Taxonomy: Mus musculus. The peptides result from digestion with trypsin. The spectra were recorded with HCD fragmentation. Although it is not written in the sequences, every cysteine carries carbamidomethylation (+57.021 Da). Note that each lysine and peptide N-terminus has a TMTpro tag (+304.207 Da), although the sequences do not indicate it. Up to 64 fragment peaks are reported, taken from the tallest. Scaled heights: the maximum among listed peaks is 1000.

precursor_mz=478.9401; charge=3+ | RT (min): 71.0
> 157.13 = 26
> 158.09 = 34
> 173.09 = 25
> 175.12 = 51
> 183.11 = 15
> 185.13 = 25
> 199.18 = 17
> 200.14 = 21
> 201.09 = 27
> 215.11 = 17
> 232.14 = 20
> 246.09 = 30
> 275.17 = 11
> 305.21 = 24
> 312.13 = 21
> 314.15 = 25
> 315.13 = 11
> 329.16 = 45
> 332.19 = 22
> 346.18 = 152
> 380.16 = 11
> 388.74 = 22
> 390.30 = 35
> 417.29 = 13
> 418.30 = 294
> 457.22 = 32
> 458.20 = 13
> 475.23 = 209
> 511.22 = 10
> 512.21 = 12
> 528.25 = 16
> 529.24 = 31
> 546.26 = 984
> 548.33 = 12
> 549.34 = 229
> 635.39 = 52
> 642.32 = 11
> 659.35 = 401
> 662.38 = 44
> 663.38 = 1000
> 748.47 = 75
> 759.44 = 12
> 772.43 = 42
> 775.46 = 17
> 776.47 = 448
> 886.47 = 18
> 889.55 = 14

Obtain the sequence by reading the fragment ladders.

The precursor sits at m/z 478.9401 with charge 3+, so the neutral mass is 1433.798 Da.

y-ion ladder, read starting at the C-terminus, from H2O plus a proton (19.018):
y1 175.12: +156.10 = R
y2 232.14: +57.02 = G
y3 346.18: +114.04 = N
y4 475.23: +129.05 = E
y5 546.26: +71.03 = A
y6 659.35: +113.09 = L/I
y7 772.43: +113.08 = L/I
y8 886.47: +114.04 = N
Remainder from the last y ion to MH+: 548.34 = a gap, perhaps F + P, or L/I + M, after taking off the terminal +304.21

With a proton (1.007) as the starting point, the b ladder from the N-terminus reads:
b1 418.30: +417.29 = L/I with the terminal +304.21
b2 549.34: +131.04 = M
b3 663.38: +114.04 = N
b4 776.47: +113.09 = L/I
b5 889.55: +113.08 = L/I

Answer: the peptide is LMNLLAENGR, with calculated mass 1433.799 Da. The ladders do not distinguish L from I.

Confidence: 0.99
Annotation:
175.12: y1
232.14: y2
346.18: y3
475.23: y4
546.26: y5
659.35: y6
772.43: y7
886.47: y8
418.30: b1
549.34: b2
663.38: b3
776.47: b4
889.55: b5
158.09: y1-NH3
215.11: y2-NH3
329.16: y3-NH3
457.22: y4-H2O
458.20: y4-NH3
528.25: y5-H2O
529.24: y5-NH3
642.32: y6-NH3
759.44: b4-NH3
390.30: a1
635.39: a3
748.47: a4
157.13: LA-CO internal
173.09: AE-CO internal
185.13: LA internal
201.09: AE internal
246.09: MN internal
315.13: AEN internal
305.21: whole tag